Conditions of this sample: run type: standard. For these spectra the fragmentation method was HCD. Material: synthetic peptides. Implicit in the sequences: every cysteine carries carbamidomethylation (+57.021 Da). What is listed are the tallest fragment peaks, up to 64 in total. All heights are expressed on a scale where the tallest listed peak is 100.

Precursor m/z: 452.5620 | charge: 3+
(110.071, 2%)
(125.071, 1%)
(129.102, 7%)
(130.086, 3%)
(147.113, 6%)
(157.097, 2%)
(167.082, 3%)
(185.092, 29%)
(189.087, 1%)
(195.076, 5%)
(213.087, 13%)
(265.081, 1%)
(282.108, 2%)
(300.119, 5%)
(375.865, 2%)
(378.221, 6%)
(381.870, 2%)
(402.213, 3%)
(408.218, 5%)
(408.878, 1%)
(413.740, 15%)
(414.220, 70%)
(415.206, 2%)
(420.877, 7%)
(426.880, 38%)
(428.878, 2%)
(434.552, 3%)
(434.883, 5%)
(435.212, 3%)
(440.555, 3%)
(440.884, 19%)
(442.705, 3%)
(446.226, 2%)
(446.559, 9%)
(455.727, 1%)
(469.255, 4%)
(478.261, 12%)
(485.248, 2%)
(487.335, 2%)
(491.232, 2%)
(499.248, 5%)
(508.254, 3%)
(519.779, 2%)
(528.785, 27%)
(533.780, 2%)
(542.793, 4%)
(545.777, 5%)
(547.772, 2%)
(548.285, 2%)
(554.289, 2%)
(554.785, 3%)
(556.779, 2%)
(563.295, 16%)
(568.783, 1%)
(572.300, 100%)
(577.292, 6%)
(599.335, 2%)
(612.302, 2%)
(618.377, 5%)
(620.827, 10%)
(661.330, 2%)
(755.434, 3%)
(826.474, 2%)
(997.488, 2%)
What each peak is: y1 +K 147.113; y4 +RAI 487.335; y5 +M 618.377; y6 +H 755.434; y6 2+ 378.221; y7 +A 826.474; y7 2+ 413.740; y8 2+ +E 478.261; y9 2+ +T 528.785; y10 2+ +S 572.300; y10 3+ 381.870; y11 2+ +P 620.827; y11 3+ 414.220; b2 +DP 213.087; b3 +S 300.119; y1-H2O 129.102; y1-NH3 130.086; y8-H2O 2+ 469.255; y9-H2O 2+ 519.779; y10-H2O 2+ 563.295; b2-H2O 195.076; b3-H2O 282.108; a2 185.092; precursor-H2O 3+ 446.559; int(ST) 189.087; imm H 110.071
Candidate sequences:
* DPSTEAHMRAIK, 99%
Elemental formula: C56H94N18O19S | Error: -1.6 ppm | Matched intensity: 70% | Measured neutral mass: 1354.664 Da | Order not shown by the fragments: R9-I11